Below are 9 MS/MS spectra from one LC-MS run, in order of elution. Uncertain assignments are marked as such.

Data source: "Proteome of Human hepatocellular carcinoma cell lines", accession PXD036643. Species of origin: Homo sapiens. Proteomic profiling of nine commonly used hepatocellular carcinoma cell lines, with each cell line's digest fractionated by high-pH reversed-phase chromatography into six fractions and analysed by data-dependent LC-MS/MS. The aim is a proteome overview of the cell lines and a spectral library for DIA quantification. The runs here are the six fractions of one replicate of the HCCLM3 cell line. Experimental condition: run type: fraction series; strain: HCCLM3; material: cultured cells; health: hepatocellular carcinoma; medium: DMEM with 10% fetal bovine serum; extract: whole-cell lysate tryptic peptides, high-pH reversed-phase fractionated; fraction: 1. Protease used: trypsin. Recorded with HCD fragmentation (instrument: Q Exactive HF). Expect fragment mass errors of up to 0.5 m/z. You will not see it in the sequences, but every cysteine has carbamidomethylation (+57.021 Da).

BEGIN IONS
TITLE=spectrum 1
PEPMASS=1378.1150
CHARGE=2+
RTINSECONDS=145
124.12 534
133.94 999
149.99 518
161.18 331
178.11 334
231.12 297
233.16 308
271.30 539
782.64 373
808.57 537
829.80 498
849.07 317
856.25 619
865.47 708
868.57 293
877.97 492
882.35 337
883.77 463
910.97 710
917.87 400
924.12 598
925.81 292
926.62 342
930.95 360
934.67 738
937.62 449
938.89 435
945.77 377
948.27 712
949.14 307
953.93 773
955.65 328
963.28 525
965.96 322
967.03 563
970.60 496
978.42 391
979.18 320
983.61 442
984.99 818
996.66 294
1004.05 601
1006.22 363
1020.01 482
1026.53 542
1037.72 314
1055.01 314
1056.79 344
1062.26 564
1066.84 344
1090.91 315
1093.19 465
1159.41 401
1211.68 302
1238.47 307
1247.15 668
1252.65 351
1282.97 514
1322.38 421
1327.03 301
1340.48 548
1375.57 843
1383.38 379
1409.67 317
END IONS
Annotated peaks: -
Putative peptide: not identified
Neutral mass: 2754.215 Da

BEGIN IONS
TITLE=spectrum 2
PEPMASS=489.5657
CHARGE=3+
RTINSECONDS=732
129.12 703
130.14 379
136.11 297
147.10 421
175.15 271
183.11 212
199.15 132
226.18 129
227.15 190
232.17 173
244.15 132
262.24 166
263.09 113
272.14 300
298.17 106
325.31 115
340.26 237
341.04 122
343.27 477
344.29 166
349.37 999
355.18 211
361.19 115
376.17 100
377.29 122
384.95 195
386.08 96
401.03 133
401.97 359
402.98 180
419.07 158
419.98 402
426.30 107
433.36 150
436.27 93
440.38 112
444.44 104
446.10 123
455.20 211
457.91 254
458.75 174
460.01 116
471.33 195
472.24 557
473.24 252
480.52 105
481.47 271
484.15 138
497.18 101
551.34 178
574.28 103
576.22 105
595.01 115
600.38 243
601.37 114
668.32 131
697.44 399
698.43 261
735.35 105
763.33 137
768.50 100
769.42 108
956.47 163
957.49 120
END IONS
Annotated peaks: -
Putative peptide: not identified
Neutral mass: 1465.675 Da

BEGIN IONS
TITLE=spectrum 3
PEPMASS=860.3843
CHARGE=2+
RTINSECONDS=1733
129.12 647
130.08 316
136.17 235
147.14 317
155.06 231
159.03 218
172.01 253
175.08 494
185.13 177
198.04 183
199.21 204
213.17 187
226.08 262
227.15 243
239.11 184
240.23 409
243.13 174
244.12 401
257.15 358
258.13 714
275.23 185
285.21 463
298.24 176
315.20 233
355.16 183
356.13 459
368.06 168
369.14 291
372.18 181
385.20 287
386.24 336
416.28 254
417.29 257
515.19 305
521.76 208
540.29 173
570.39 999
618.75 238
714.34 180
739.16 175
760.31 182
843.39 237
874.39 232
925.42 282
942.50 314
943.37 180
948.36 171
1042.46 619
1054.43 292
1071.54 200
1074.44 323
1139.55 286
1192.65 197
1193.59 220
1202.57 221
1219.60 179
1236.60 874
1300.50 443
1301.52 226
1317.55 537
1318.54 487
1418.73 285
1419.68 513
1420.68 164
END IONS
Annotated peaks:
147.14,y1 +K
275.23,y2 +Q
739.16,y12^2+
244.12,b2 +QD
315.20,b3 +A
714.34,b6 +QDR
942.50,b8 +LD
1071.54,b9 +E
1202.57,b10 +M
1317.55,b11 +D
129.12,y1-18
257.15,y2-18
385.20,y3-18
760.31,y6-18
226.08,b2-18
298.24,b3-17
540.29,b5-18
925.42,b8-17
1054.43,b9-17
943.37,b8 isotope
1318.54,b11 isotope
Putative peptide: QDAQDRLDEMDQQK
Conf.: 95%
Next best: -
Source protein: Epidermal growth factor receptor substrate 15-like 1 (EPS15L1, Q9UBC2) | Position in protein: 443-456 | Species: Homo sapiens | Neutral mass: 1718.754 Da | Residues the ladder does not order: Q1-D2, Q4-R6, L7-D8

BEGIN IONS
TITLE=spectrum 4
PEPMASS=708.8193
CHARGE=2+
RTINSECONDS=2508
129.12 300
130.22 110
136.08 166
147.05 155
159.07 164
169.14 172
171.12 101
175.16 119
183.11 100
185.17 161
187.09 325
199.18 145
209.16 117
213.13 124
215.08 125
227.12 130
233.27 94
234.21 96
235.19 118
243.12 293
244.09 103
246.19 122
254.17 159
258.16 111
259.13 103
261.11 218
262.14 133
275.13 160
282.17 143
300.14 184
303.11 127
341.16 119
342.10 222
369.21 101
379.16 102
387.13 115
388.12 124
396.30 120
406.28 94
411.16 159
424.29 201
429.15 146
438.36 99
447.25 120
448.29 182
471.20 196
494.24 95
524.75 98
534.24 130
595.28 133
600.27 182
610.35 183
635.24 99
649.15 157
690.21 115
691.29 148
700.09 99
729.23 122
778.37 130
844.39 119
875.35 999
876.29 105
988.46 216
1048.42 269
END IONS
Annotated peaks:
147.05,y1 +K
534.24,y4 +EEE
649.15,y5 +D
778.37,y6 +E
875.35,y7 +P
438.36,y7^2+
988.46,y8 +L
187.09,b2 +EG
300.14,b3 +L
429.15,b4 +E
129.12,y1-18
258.16,y2-18
387.13,y3-18
388.12,y3-17
169.14,b2-18
282.17,b3-18
411.16,b4-18
159.07,a2
700.09,precursor-18^2+
876.29,y7 isotope
Putative peptide: EGLELPEDEEEK
Conf.: 99%
Next best: -
Neutral mass: 1415.624 Da | Residues the ladder does not order: E1-G2

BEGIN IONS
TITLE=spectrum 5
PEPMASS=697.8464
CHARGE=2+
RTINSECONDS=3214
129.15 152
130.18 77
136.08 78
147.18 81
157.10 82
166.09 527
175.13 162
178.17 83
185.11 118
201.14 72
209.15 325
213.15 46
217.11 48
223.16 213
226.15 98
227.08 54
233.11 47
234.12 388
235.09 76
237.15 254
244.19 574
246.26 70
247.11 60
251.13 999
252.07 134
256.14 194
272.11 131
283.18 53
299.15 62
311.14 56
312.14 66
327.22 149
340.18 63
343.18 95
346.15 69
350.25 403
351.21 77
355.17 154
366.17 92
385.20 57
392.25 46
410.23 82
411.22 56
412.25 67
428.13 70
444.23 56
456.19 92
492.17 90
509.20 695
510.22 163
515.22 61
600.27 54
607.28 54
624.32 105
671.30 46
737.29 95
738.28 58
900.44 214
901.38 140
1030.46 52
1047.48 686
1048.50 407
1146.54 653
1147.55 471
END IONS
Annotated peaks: -
Putative peptide: unidentified
Neutral mass: 1393.678 Da

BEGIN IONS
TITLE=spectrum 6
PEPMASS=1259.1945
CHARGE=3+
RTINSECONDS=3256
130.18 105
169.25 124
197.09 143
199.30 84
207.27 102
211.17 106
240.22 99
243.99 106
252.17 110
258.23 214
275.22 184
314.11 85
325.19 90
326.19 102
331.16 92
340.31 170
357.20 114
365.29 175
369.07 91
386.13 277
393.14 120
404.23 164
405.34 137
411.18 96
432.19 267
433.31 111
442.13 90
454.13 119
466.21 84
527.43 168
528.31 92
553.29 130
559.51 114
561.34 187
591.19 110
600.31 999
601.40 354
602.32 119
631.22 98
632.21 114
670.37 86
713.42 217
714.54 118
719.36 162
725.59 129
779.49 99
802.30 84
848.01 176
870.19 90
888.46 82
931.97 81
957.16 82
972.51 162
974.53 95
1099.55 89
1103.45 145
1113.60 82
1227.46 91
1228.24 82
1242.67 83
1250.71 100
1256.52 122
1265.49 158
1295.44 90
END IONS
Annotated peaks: -
Putative peptide: no reliable match
Neutral mass: 3774.562 Da

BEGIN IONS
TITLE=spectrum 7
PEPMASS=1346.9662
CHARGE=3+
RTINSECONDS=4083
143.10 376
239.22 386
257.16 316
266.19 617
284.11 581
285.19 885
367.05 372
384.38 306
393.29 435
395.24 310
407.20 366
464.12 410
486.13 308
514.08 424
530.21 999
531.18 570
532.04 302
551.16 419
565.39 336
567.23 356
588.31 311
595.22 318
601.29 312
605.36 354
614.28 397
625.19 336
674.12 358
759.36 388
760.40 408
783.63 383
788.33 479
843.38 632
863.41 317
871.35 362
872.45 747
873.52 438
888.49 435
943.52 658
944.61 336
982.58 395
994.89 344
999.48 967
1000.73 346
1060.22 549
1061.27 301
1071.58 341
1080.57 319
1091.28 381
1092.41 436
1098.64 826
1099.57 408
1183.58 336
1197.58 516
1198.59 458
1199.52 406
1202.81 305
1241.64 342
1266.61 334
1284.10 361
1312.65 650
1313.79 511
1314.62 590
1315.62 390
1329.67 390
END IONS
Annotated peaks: -
Putative peptide: unknown
Neutral mass: 4037.877 Da

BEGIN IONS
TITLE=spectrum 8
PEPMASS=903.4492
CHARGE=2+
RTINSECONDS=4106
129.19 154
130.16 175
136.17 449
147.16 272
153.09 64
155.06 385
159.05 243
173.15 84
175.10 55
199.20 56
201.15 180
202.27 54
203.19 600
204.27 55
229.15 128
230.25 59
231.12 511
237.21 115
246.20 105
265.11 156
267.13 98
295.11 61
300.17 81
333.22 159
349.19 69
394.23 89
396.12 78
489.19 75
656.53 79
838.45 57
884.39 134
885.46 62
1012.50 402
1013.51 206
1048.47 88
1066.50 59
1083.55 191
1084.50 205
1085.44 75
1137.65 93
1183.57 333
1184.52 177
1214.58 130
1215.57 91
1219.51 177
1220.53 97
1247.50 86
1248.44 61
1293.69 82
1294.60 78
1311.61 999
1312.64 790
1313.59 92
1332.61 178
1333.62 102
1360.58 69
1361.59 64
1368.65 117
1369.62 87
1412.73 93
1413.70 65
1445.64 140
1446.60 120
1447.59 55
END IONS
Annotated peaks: -
Putative peptide: no confident match
Neutral mass: 1804.884 Da

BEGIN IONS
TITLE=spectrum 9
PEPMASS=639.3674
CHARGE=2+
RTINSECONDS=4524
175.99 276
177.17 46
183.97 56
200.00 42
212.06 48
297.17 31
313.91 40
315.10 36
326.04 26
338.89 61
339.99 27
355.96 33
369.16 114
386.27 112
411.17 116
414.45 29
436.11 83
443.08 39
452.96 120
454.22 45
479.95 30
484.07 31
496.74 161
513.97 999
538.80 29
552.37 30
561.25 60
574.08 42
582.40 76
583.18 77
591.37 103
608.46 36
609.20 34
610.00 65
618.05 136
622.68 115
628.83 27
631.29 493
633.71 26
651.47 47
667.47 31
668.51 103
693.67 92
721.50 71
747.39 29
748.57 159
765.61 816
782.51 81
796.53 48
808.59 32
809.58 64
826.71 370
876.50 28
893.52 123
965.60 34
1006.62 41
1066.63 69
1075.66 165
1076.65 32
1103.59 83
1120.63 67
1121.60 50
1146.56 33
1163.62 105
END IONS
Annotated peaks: -
Putative peptide: unidentified
Neutral mass: 1276.720 Da